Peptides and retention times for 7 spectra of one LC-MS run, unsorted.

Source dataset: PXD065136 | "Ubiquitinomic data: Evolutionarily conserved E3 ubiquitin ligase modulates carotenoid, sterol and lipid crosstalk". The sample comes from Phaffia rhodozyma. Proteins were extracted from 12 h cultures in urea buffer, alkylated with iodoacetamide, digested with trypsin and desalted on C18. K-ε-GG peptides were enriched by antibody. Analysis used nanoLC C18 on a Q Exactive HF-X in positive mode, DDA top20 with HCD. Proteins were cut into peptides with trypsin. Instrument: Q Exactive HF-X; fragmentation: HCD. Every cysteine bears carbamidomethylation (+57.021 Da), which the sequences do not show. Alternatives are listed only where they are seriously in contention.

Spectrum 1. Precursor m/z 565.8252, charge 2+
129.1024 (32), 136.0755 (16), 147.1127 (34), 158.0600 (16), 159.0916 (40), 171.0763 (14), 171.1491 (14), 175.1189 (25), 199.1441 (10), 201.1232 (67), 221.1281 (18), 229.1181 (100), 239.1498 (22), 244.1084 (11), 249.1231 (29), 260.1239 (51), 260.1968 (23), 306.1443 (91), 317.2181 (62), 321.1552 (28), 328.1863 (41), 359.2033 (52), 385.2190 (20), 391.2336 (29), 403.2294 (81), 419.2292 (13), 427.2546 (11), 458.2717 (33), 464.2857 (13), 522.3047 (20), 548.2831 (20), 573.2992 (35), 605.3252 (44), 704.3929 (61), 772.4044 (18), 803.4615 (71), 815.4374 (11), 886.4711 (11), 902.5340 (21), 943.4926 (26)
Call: DLVVVSK[+114.0429]EK (secure, 99%)
Ions assigned: y1-H2O+ = 129.1024, y1+ = 147.1127, a2+ = 201.1232, b2+ = 229.1181, b3+ = 328.1863, b4+ = 427.2546, y4+ = 605.3252, y5+ = 704.3929, y6+ = 803.4615, y7+ = 902.5340
tR = 31.3 min

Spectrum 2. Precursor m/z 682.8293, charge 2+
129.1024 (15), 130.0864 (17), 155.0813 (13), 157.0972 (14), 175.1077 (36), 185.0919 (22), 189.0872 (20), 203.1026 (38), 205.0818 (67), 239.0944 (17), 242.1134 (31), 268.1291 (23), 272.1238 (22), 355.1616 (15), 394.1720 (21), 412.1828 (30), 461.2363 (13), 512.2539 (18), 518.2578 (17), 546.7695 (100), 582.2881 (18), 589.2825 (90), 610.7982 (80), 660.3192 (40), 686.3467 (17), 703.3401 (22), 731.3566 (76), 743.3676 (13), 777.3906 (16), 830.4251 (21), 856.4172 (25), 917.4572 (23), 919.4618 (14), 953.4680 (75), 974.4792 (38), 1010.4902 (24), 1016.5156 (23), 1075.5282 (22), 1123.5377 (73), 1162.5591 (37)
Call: TTSTGSVAAPSEEK (secure, 99%)
Ions assigned: y1-H2O+ = 129.1024, y1-NH3+ = 130.0864, a2+ = 175.1077, b2-H2O+ = 185.0919, b2+ = 203.1026, b3-H2O+ = 272.1238, y5+ = 589.2825, y6+ = 660.3192, y7+ = 731.3566, y8+ = 830.4251, y9+ = 917.4572, y10+ = 974.4792, y11+ = 1075.5282, y12+ = 1162.5591
tR = 18.7 min

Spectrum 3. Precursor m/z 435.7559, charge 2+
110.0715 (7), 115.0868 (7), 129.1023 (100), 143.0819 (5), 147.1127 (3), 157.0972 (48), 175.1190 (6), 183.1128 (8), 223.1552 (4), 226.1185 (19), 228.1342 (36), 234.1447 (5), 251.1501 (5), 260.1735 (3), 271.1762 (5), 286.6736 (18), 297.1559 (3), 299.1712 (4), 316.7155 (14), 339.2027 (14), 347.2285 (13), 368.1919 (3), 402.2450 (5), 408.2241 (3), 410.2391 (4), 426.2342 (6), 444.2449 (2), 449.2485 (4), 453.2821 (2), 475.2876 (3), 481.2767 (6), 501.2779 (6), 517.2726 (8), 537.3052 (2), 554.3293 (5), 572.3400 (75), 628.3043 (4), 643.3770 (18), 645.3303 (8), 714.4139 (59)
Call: GVAAPQLSK (secure, 99%)
Ions assigned: int(AA-CO) = 115.0868, a2+ = 129.1023, int(AA) = 143.0819, y1+ = 147.1127, b2+ = 157.0972, int(PQ) = 226.1185, b3+ = 228.1342, y2+ = 234.1447, a4+ = 271.1762, y5++ = 286.6736, int(APQ) = 297.1559, b4+ = 299.1712, int(PQL) = 339.2027, y3+ = 347.2285, int(AAPQ) = 368.1919, int(APQL) = 410.2391, int(PQLS) = 426.2342, y4+ = 475.2876, y5-H2O+ = 554.3293, y5+ = 572.3400, y6+ = 643.3770, y7+ = 714.4139
tR = 29.3 min

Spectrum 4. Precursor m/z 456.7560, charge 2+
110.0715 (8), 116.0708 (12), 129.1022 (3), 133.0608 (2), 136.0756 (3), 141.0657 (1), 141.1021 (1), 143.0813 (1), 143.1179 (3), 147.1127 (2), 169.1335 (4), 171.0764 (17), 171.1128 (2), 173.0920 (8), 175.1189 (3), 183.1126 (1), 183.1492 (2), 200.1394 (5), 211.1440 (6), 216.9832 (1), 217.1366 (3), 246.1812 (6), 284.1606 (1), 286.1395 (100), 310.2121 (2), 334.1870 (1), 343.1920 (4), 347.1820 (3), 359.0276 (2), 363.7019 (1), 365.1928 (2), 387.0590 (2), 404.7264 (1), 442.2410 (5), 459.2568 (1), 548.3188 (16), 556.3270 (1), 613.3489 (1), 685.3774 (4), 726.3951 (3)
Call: NIHPIYR (probable, 90%)
Ions assigned: imm H = 110.0715, imm Y = 136.0756, y1+ = 175.1189, a2+ = 200.1394, y5++ = 343.1920, b3-H2O+ = 347.1820, b3+ = 365.1928, y4+ = 548.3188, y5+ = 685.3774
tR = 23.6 min

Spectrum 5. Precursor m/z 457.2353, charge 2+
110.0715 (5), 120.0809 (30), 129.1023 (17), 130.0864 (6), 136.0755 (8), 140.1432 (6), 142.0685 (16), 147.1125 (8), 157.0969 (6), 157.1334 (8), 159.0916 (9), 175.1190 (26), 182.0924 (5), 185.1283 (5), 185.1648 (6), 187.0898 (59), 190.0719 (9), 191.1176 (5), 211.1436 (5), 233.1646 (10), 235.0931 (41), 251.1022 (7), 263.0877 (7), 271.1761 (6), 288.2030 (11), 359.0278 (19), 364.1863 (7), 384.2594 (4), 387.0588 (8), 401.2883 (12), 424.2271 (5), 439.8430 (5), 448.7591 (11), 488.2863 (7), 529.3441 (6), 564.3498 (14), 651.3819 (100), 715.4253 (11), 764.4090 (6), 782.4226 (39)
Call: MMSYLLR (secure, 99%)
Ions assigned: imm Y = 136.0755, y1+ = 175.1190, a2+ = 235.0931, int(SY) = 251.1022, b2+ = 263.0877, y2-NH3+ = 271.1761, y2+ = 288.2030, int(SYL) = 364.1863, y3-NH3+ = 384.2594, y3+ = 401.2883, y4+ = 564.3498, y5+ = 651.3819, y6-H2O+ = 764.4090, y6+ = 782.4226
tR = 67.0 min

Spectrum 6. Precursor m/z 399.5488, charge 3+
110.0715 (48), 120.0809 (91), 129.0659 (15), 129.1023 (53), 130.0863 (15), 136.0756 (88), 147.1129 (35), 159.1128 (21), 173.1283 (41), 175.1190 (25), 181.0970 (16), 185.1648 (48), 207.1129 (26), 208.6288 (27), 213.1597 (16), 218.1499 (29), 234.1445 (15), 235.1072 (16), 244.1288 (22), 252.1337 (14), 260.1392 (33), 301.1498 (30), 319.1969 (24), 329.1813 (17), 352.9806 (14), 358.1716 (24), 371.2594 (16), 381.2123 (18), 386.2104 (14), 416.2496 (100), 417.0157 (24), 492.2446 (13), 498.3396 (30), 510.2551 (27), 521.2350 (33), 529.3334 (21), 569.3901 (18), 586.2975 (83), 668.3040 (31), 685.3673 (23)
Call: K[+114.0429]DYFLPTAK (secure, 99%)
Ions assigned: imm F = 120.0809, y1-H2O+ = 129.1023, y1-NH3+ = 130.0863, imm Y = 136.0756, y1+ = 147.1129, y4++ = 208.6288, y2+ = 218.1499, y3+ = 319.1969, b2+ = 358.1716, y4+ = 416.2496, b3+ = 521.2350, y5+ = 529.3334, b4+ = 668.3040
tR = 46.7 min

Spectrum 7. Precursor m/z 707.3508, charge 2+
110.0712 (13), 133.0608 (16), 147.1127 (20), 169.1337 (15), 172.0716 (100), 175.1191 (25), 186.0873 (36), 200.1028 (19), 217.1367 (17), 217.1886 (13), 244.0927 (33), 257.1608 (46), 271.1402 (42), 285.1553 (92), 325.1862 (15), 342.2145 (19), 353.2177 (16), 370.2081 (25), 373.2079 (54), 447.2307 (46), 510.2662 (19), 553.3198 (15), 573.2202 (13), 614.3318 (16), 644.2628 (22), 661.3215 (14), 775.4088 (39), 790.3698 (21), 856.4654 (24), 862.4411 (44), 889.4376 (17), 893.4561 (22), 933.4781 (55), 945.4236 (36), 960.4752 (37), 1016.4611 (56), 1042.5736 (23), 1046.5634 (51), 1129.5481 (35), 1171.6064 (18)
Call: GNILACQFHPEK (secure, 99%)
Ions assigned: imm H = 110.0712, y1+ = 147.1127, b2+ = 172.0716, a3+ = 257.1608, b3+ = 285.1553, y3+ = 373.2079, y4+ = 510.2662, int(CQFH) = 573.2202, y7+ = 945.4236, y8+ = 1016.4611, y9+ = 1129.5481
Probably co-isolated: ANVGIAVEGATDAAR [z=2] - y1+ = 175.1191, b2+ = 186.0873, y7+ = 661.3215, y8+ = 790.3698, y9+ = 889.4376, y10+ = 960.4752
tR = 53.7 min